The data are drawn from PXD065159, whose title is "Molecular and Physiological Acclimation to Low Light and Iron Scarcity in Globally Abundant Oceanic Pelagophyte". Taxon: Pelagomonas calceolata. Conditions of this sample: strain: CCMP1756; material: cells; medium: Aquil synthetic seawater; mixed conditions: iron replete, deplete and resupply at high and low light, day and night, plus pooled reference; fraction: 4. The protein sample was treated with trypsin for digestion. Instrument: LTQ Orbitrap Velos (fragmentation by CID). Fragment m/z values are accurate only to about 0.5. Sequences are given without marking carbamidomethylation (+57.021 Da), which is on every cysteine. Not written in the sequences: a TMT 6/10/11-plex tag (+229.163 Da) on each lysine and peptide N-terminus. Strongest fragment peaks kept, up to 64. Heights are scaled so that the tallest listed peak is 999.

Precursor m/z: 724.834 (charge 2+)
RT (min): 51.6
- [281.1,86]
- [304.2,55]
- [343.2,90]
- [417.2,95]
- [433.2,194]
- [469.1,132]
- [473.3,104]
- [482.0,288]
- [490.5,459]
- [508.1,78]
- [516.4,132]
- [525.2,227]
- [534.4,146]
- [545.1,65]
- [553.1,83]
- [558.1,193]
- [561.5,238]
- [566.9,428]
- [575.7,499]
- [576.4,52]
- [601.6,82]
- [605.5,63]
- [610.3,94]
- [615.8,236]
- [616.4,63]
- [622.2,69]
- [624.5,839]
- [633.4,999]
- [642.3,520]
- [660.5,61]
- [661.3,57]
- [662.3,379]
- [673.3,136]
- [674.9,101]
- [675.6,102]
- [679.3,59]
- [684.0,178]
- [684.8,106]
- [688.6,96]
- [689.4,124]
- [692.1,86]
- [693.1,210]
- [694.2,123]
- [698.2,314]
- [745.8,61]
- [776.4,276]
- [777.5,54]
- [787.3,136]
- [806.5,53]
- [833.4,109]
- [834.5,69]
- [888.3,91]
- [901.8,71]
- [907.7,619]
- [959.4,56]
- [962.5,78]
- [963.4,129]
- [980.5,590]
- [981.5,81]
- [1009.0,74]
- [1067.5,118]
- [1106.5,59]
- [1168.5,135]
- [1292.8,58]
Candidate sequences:
1. IM[+15.9949]ATNGM[+15.9949]STDF (confidence 99%)
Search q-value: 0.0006
Precursor neutral mass: 1447.653 Da
Fragment ions: y2 (281.1) | b1 (343.2) | y4 (469.1) | b2-NH3 (473.3) | b2 (490.5) | b4 (662.3) | y6 (673.3) | b5 (776.4) | b5 iso1 (777.5) | y7 (787.3) | b6 (833.4) | b6 iso1 (834.5) | y8 (888.3) | y9 (959.4) | b7-H2O (962.5) | b7 (980.5) | b7 iso1 (981.5) | b8 (1067.5) | y10 (1106.5) | b9 (1168.5)